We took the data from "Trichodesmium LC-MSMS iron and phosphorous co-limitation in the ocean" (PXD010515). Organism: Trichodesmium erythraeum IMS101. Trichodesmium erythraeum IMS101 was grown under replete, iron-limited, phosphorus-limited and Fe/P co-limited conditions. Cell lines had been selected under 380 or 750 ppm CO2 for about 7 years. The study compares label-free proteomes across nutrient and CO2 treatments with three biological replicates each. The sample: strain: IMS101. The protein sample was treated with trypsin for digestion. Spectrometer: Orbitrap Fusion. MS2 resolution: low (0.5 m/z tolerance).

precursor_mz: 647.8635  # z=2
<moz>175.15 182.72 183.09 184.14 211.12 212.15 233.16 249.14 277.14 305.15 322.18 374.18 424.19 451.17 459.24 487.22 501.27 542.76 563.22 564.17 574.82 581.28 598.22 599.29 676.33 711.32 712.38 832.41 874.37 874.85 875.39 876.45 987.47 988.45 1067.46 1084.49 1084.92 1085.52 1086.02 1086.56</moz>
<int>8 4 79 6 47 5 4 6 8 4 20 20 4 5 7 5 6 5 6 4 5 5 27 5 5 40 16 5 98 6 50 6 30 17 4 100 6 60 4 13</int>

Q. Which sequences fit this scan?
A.
1) PLPLYIFEFR 99%

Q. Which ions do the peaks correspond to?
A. 175.15 y1, 183.09 a2, 211.12 b2, 305.15 y2-17, 322.18 y2, 451.17 y3, 542.76 y8^2, 581.28 y4-17, 598.22 y4, 711.32 y5, 712.38 y5 13C, 874.37 y6, 987.47 y7, 988.45 y7 13C, 1067.46 y8-17, 1084.49 y8